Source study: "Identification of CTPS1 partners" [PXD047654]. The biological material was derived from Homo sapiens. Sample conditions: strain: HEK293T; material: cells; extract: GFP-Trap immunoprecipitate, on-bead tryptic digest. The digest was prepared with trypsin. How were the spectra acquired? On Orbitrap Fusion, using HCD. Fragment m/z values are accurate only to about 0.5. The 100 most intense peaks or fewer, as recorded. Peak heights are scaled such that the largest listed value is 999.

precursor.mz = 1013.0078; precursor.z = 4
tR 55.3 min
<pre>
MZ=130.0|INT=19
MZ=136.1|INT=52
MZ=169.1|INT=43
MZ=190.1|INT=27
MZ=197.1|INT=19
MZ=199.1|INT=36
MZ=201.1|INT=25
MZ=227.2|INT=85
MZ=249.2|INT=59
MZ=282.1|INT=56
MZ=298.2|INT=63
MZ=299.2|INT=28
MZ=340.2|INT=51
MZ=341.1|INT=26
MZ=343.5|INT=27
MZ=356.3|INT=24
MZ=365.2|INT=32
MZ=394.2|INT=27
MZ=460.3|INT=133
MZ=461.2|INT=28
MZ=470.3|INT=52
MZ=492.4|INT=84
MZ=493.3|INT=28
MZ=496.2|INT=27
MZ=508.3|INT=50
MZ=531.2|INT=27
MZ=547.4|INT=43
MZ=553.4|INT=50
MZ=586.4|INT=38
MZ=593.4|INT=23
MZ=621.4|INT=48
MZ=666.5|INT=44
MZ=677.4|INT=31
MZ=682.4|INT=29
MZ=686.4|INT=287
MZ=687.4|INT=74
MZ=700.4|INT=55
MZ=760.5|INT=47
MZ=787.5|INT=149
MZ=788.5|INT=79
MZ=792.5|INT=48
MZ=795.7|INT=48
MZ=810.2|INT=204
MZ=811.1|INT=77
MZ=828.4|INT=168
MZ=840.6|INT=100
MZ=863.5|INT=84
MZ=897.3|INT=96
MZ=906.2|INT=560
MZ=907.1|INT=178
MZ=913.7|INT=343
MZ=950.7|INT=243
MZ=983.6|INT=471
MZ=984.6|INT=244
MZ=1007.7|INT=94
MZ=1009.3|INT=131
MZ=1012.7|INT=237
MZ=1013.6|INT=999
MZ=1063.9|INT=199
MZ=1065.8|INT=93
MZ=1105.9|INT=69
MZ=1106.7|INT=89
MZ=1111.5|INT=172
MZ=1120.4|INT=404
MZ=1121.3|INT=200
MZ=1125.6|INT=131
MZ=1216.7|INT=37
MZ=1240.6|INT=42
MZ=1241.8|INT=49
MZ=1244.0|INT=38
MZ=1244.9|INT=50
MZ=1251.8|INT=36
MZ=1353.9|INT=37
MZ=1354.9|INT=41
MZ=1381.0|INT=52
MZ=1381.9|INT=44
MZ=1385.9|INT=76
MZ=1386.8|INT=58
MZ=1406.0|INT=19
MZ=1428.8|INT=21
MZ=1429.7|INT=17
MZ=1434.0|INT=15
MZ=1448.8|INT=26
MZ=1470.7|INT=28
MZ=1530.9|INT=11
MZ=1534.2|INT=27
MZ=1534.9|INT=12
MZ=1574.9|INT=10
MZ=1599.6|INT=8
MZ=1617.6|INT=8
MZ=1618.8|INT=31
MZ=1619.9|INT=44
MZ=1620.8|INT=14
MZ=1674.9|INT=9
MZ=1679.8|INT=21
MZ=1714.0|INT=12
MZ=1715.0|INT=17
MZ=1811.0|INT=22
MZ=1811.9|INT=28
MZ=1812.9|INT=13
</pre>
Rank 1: SRTNMSSVKNPESTVPIAPELPPSTSTEQPVTPEPTSR [firm, 99%]
Chemical formula: C171H282N48O63S
Monoisotopic mass: 4048.0059 Da
Precursor error: -0.9 ppm
Intensity explained: 45%
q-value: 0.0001
Protein match: Mediator of DNA damage checkpoint protein 1 (MDC1, Q14676)
Peaks accounted for: y4 460.3 | y6 686.4 | y7 787.5 | y7 2+ 394.2 | y9 983.6 | y9 2+ 492.4 | y10 1111.5 | y11 1240.6 | y13 1428.8 | y16 1714.0 | y17 2+ 906.2 | b6 677.4 | b8 863.5 | b9 2+ 496.2 | b10 2+ 553.4 | b14 2+ 760.5 | b15 1618.8 | b15 2+ 810.2 | b18 2+ 950.7 | b20 2+ 1063.9 | b21 2+ 1120.4 | b26 2+ 1354.9 | b2-NH3 227.2 | b17-NH3 1811.9 | b24-H2O 2+ 1251.8 | y4 13C 461.2 | y6 13C 687.4 | y7 13C 788.5 | y9 13C 984.6 | y13 13C 1429.7 | b17-NH3 13C 1812.9